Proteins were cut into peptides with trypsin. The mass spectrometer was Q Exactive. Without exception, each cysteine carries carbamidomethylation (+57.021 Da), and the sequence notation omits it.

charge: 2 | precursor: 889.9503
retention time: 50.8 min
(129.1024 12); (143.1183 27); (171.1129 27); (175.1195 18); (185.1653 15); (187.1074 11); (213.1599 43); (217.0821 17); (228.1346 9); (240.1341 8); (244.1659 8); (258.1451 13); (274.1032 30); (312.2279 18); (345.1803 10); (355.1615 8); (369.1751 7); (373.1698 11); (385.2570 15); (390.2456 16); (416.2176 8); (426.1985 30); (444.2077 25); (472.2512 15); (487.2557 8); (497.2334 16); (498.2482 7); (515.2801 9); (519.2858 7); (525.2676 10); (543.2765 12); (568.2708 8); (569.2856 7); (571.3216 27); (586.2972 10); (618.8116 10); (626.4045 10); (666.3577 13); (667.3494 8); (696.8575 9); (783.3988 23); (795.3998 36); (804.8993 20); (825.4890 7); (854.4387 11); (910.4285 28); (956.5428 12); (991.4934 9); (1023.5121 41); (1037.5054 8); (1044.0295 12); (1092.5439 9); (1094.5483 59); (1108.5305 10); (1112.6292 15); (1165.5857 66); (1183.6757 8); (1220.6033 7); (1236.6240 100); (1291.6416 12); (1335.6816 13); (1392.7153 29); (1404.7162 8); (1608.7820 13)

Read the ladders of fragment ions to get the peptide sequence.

In neutral form, the 2+ precursor at m/z 889.9503 has a mass of 1777.886 Da.

Series: y; read from: C-terminus; start: water plus a proton (19.018):
y 390.2456: +371.2278 = residues left unassigned
y 519.2858: +129.0402 = E
y 666.3577: +147.0719 = F
y 795.3998: +129.0421 = E
y 910.4285: +115.0287 = D
y 1023.5121: +113.0836 = L/I
y 1094.5483: +71.0362 = A
y 1165.5857: +71.0374 = A
y 1236.6240: +71.0383 = A
y 1335.6816: +99.0576 = V
y 1392.7153: +57.0337 = G
y 1608.7820: +216.0667 = a gap that fits D + T, or E + S (order open)
From the final y ion to the full peptide (MH+): 170.11 = a gap that fits A + V, or G + L/I (order open)

b series from the N-terminal end, starting value H+ (1.007):
b2 171.1129: +170.1056 = a gap that fits A + V, or G + L/I (order open)
b3 258.1451: +87.0322 = S
b 444.2077: +186.0626 = a gap that fits W, or A + D, or E + G (order open)
b 543.2765: +99.0688 = V

Across the two ladders, b 258.1451 to the complement of y 1392.7153: 129.04 = E

Sequence with mass gaps: {170.1056}SEGVAAALDEFE{371.2278}. Each L may be isoleucine.

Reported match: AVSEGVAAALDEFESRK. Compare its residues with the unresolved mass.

170.1056 Da is AV, whose residues add up to 170.106.
371.2278 Da is SRK, whose residues add up to 371.228.
The peptide's calculated mass is 1777.885 Da.

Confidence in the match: very strong, 99%
Ions assigned: y11 (1236.6240) | y10 (1165.5857) | y9 (1094.5483) | y8 (1023.5121) | y6 (795.3998) | b5-18 (426.1985) | internal SEG (274.1032) | y13 (1392.7153) | y7 (910.4285) | a2 (143.1183) | b2 (171.1129) | b5 (444.2077) | y15^2 (804.8993) | internal SE (217.0821) | y3 (390.2456) | y15 (1608.7820) | y12 (1335.6816) | y5 (666.3577) | b3 (258.1451) | b6 (543.2765) | y1-18 (129.1024) | internal VSEG (373.1698) | internal VS (187.1074) | y16^2 (854.4387) | y11^2 (618.8116) | b6-18 (525.2676) | a6 (515.2801) | y13^2 (696.8575) | internal GVA (228.1346) | b3-18 (240.1341) | b8-18 (667.3494) | a5 (416.2176) | b4-18 (369.1751) | y4 (519.2858)